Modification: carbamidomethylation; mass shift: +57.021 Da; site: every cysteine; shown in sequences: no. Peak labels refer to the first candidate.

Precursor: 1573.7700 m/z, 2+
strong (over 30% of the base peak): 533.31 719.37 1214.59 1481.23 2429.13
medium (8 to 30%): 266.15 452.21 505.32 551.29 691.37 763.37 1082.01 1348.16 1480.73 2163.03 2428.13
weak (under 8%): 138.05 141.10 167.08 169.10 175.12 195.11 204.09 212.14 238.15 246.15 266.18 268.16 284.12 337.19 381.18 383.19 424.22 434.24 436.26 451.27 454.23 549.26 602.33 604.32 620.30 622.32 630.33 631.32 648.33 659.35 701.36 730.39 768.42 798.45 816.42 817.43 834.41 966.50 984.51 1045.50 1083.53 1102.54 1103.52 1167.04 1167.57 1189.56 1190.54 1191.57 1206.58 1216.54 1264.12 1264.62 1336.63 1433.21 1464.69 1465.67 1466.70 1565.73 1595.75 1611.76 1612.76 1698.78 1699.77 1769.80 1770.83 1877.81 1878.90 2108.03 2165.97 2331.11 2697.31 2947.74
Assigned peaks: y1 175.12, y2 246.15, y5 551.29, y7 763.37, y8 834.41, y11 1045.50, y12 1102.54, y13 1189.56, y14 1336.63, y16 1464.69, y17 1611.76, y18 1698.78, y19 1769.80, y23 2163.03, y23(2+) 1082.01, y25 2331.11, y26 2428.13, y26(2+) 1214.59, y27(2+) 1264.12, y29(2+) 1348.16, y32(2+) 1480.73, b3 284.12, b4 381.18, b5 452.21, b6 549.26, b7 620.30, b8 719.37, b9 816.42, b11 984.51, b8-H2O 701.36, b11-H2O 966.50, a5 424.22, a8 691.37, AP-CO internal 141.10, AP internal 169.10, PP internal 195.11, APP internal 266.15, PAV internal 268.16, APPA internal 337.19, PPAPA internal 434.24, PAPAV internal 436.26, PPAPAV internal 533.31, y27(2+) isotope 1264.62, y32(2+) isotope 1481.23, y17 isotope 1612.76, y18 isotope 1699.77, y26 isotope 2429.13
Putative peptide: DAPPAPAVPPAPPAQASFGAFSGPGGAPDSAFAR (secure)
PTMs: none; Elemental formula: C143H208N38O43; Theoretical neutral mass: 3145.5257 Da; Precursor error: -0.1 ppm; Explained intensity: 82%; Bonds covered: 22 of 33; Organism: Homo sapiens; Observed mass: 3145.525 Da; Residues whose order the peaks leave open: D1-A2, P10-A11, P12-Q15, G19-A20, P24-G26, P28-D29, S30-F32

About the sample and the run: This one is from Homo sapiens. Sample conditions: extract: whole proteome; method: triplex SILAC (light/medium/heavy), basic reversed-phase fractionation, Q Exactive; silac mix: light lenalidomide 1 uM, medium lenalidomide 10 uM, heavy DMSO; fraction: 11. The digesting enzyme was trypsin. The peptide ions were fragmented by HCD.